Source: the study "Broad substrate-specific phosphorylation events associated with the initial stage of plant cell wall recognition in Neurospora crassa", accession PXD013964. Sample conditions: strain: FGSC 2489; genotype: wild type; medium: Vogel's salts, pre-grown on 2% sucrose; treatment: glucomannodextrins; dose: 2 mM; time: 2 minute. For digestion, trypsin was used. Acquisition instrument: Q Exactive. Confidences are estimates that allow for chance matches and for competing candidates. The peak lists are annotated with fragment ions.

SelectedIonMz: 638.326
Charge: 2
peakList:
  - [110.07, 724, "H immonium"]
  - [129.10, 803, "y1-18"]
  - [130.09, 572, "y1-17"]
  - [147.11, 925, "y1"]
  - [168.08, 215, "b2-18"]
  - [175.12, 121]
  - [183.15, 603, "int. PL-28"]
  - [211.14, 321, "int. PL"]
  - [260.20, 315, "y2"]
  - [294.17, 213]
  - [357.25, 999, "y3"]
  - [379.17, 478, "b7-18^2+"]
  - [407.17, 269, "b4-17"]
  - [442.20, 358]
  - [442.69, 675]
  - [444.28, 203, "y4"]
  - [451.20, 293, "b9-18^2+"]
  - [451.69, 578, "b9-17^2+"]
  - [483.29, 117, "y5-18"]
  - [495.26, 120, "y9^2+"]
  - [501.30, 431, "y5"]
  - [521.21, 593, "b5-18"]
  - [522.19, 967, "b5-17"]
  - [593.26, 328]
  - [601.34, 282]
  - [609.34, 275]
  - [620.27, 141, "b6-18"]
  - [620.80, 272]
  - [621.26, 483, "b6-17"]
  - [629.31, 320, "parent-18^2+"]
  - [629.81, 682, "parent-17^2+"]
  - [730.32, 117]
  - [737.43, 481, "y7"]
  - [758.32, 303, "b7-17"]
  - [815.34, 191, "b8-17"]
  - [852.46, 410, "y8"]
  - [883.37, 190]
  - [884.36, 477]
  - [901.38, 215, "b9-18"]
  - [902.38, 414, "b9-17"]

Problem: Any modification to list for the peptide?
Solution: The answer is no.

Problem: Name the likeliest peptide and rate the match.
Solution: QGTHDVHGSPLK, very high, 99%

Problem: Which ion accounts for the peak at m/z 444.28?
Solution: The peak at m/z 444.28 is assigned to y4, which represents the last 4 residues (SPLK), charge 1+.

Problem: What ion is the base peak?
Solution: It is y3 at m/z 357.25: the last 3 residues (PLK), charge 1+.